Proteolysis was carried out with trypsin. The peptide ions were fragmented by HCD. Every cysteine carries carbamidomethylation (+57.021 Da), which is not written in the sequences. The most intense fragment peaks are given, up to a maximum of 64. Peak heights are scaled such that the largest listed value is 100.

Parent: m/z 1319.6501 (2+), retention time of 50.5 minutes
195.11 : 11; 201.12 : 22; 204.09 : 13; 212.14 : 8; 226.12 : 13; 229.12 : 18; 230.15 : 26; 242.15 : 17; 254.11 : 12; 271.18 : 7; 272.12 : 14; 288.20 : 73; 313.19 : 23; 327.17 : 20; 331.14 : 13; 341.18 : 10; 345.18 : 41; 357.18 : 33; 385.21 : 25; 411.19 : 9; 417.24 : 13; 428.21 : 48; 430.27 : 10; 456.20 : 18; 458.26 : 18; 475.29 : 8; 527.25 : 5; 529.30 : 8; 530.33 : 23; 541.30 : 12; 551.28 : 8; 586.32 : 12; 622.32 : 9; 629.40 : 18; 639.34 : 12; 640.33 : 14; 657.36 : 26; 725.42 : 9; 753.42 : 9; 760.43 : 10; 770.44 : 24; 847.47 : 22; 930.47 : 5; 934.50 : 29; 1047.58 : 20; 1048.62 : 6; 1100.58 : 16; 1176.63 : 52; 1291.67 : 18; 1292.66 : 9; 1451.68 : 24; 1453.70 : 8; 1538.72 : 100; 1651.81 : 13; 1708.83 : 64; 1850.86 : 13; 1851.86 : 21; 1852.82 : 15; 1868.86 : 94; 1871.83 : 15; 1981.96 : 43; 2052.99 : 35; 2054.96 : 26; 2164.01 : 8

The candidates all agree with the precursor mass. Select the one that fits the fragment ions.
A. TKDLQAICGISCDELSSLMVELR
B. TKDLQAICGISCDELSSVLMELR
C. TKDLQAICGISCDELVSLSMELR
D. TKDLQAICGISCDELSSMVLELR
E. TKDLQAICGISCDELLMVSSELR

D
Matches among the b and y ions: 23 for A, 23 for B, 21 for C, 25 for D and 21 for E.

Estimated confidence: 99%
Fragment annotation: {"y2": 288.20, "y3": 417.24, "y4": 530.33, "y5": 629.40, "y6": 760.43, "y7": 847.47, "y8": 934.50, "y9": 1047.58, "y10": 1176.63, "y11": 1291.67, "y12": 1451.68, "y13": 1538.72, "y14": 1651.81, "y15": 1708.83, "y16": 1868.86, "y17": 1981.96, "y18": 2052.99, "b2": 230.15, "b3": 345.18, "b4": 458.26, "b5": 586.32, "b6": 657.36, "b7": 770.44, "b8": 930.47, "b10": 1100.58, "y2-17": 271.18, "y16-18": 1850.86, "y16-17": 1851.86, "y19-17": 2164.01, "b2-18": 212.14, "b3-18": 327.17, "b6-18": 639.34, "b6-17": 640.33, "b7-17": 753.42, "a4": 430.27, "int IS": 201.12, "int DL": 229.12, "int LQ": 242.15, "int LQA": 313.19, "int ICG": 331.14, "int DLQ": 357.18, "int DLQA": 428.21}